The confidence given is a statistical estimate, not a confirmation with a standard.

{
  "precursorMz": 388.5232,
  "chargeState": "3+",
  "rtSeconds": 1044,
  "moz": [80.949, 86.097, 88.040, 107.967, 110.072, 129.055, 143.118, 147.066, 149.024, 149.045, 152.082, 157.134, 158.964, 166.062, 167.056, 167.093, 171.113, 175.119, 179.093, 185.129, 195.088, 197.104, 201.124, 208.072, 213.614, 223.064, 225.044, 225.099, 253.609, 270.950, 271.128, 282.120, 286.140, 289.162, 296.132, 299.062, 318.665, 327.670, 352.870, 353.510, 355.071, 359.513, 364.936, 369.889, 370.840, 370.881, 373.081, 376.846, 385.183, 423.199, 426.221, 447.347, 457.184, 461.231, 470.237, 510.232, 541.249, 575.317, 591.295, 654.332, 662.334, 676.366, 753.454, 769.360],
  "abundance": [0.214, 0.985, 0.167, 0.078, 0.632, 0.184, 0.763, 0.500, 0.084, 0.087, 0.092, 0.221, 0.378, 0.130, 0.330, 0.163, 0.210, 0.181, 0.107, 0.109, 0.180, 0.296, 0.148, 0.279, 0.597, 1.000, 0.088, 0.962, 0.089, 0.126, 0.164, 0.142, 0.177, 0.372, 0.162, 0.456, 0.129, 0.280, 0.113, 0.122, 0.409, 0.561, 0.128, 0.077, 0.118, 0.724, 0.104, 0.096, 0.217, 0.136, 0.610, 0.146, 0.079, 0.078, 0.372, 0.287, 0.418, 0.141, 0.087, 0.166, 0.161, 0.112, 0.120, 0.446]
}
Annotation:
86.097: L/I immonium
225.099: b2
143.118: int(GI-CO)
110.072: H immonium
426.221: y3
213.614: y3²⁺
359.513: y9³⁺
769.360: y6
541.249: y4
289.162: y2
470.237: y8²⁺
197.104: a2
510.232: b5
327.670: y5²⁺
385.183: y6²⁺
171.113: int(GI)
175.119: y1
195.088: int(HG)
286.140: int(GID)
88.040: D immonium
654.332: y5
271.128: y4²⁺
167.093: int(HG-CO)
282.120: b3
423.199: int(HGID)
318.665: y5-H2O²⁺
461.231: y8-H2O²⁺
Sequence: SHGIDLDHNR
Estimated probability: 99%
Modified residues: none
Theoretical neutral mass: 1162.5479 Da
Error: -0.1 ppm
Cleavages seen: 9 of 9
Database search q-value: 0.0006
Observed mass: 1162.548 Da
Residues the ladder does not order: none

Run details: Species of origin: Homo sapiens. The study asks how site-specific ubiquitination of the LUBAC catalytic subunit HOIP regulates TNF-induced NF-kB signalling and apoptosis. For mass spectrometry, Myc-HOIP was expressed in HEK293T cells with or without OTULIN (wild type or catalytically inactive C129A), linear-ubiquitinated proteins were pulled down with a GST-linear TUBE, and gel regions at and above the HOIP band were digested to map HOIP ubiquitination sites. Recorded for this sample: strain: HEK293T; material: cells; extract: GST-linear TUBE pulldown, in-gel tryptic digest. The digest was prepared with trypsin. Fragment spectra were generated by HCD and measured on Q Exactive.